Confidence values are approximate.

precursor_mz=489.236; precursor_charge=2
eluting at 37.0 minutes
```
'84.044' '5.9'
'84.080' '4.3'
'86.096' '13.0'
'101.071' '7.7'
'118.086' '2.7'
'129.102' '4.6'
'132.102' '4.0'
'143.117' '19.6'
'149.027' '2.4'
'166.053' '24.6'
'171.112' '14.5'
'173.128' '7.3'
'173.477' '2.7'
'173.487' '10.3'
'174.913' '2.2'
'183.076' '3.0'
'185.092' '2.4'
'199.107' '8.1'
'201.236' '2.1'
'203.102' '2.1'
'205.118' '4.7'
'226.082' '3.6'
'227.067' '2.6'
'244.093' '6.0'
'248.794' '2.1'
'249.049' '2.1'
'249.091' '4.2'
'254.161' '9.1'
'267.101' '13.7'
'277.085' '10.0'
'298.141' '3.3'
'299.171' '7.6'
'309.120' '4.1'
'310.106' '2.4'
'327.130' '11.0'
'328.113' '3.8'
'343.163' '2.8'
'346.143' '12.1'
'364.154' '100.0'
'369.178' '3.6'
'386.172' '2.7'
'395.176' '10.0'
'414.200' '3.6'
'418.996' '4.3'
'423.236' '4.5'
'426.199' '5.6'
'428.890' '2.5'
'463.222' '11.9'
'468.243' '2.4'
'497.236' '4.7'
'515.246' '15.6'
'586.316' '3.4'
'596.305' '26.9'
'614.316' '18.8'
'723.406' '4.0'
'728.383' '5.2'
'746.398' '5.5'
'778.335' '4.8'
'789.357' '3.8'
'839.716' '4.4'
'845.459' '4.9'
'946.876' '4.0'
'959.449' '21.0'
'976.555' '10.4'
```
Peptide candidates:
1. AVQDTVPTM[Oxidation], confident, 98%
Formula: C40H68N10O16S
Calculated mass: 976.4535 Da
Bond coverage: 7 of 8
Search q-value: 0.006
Source protein: GDNF-inducible zinc finger protein 1 (GZF1, Q9H116)
Location: 652-660
Precursor neutral mass: 976.457 Da
Residues whose order the peaks leave open: A1-V2
Interpreted peaks:
  364.154 y3
  596.305 b6-18
  166.053 y1
  143.117 a2
  614.316 b6
  515.246 b5
  171.112 b2
  267.101 y2
  346.143 y3-18
  463.222 y4
  199.107 int(PT)
  101.071 immonium Q
  299.171 b3
  244.093 int(QD)
  84.044 immonium Q-17
  497.236 b5-18
  249.091 y2-18
  414.200 b4
  586.316 a6
  343.163 int(VQD)
  203.102 y2-64

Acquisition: Species of origin: Homo sapiens. Sample conditions: run type: fraction series; strain: SK-N-MC expressing HLA-A*02:01; material: cells; health: Ewing sarcoma; treatment: untreated; extract: HLA class I peptides (bb7.2 immunoprecipitation); fraction: 4. Digestion protocol: none (no protease). Data acquired on Orbitrap Fusion.